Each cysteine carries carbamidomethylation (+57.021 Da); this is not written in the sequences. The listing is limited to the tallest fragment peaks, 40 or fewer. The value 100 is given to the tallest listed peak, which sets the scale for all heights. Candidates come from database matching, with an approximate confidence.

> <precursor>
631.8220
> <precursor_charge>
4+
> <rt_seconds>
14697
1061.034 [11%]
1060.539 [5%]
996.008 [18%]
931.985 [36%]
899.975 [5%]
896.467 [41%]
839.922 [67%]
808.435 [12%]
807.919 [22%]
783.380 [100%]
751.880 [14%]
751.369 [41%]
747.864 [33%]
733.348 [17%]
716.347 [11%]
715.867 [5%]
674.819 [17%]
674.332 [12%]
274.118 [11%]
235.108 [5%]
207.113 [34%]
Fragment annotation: 674.33 [y11++]; 747.86 [y12++]; 783.38 [y13++]; 839.92 [y14++]; 896.47 [y15++]; 931.99 [y16++]; 996.01 [y17++]; 1060.54 [y18++]; 733.35 [b7]; 715.87 [y12-CH4SO++]; 207.11 [int. SF-CO]; 235.11 [int. SF]; 1061.03 [y18++ isotope]
Peptide: IGSFEQALIAFFNRDHAELM(+15.99)AK
Probability: 0.90
Competing matches: none
Mods: oxidation on M20
Elemental formula: C114H174N30O33S
Monoisotopic mass: 2523.2580 Da
Mass error: +0.3 ppm
Explained intensity: 74%
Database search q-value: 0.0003
From protein: ATP synthase subunit alpha (atpA, Q88BX2)
Species: Pseudomonas putida
Measured neutral mass: 2523.259 Da
Stretches of unproven order: I1-F4, F12-K22

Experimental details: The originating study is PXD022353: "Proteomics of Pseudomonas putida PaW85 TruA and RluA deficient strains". The sample is from Pseudomonas putida KT2440. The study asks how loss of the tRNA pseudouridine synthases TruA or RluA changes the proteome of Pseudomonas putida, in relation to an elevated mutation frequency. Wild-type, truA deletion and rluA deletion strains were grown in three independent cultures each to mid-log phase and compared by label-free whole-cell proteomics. Recorded for this sample: strain: PaW85 (KT2440 isogenic); material: whole cells; genotype: truA deletion; medium: M9 glucose + casamino acids; time: mid-log phase. Digestion of the proteins employed trypsin. Instrument of acquisition: LTQ Orbitrap XL.